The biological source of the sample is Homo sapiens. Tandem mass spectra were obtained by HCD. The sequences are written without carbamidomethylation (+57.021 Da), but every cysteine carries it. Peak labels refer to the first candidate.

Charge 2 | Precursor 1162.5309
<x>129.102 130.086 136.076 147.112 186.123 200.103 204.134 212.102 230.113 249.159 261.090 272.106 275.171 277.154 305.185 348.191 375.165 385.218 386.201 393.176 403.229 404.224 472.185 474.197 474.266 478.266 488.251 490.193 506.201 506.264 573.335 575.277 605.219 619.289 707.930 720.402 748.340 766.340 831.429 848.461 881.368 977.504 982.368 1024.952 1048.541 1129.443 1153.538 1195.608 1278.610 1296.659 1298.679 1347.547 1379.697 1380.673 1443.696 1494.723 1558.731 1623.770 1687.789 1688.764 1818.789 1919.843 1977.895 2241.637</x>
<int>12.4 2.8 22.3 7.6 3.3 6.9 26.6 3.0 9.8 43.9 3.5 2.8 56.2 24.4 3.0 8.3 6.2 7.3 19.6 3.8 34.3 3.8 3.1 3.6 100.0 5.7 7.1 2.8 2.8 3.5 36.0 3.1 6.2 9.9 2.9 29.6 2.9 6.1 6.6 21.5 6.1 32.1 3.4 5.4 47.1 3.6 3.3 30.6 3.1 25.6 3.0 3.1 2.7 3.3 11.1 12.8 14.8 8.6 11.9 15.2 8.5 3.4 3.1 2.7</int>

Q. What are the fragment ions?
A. 474.27: y5, 275.17: y3, 1048.54: y10, 249.16: a2, 573.34: y6, 403.23: y4, 977.50: y9, 1195.61: y11, 720.40: y7, 204.13: y2, 1296.66: y12, 277.15: b2, 136.08: imm. Y, 848.46: y8, 386.20: y4-17, 1558.73: y14, 1494.72: y14-64, 129.10: y1-18, 1443.70: y13, 619.29: b6-18, 230.11: internal AGT, 1623.77: y15-64, 1818.79: y16, 348.19: b3, 147.11: y1, 385.22: y4-18, 488.25: b5-18, 200.10: internal AQ, 831.43: y8-17, 766.34: b7, 881.37: b8, 478.27: a5, 1129.44: b10, 261.09: internal ME, 506.26: b5, 1919.84: y17, 186.12: y2-18, 1347.55: b12, 212.10: internal AGT-18, 748.34: b7-18, 130.09: y1-17, 1379.70: y13-64

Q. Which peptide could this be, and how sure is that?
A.
1) YIAGTMEDM(ox)TFAEQFVAQAGK - very high, 99%

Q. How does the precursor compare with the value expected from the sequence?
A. Taking 1162.5323 as the calculated m/z, the error equals -1.2 ppm.

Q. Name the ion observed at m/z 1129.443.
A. The ion observed at m/z 1129.443 is b10. It represents the first 10 residues (YIAGTMEDMT), charge 1+.

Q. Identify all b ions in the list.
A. b2, b3, b5, b7, b8, b10 and b12.

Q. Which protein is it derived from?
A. 11-beta-hydroxysteroid dehydrogenase 1 (HSD11B1, P28845), residues 88 to 108.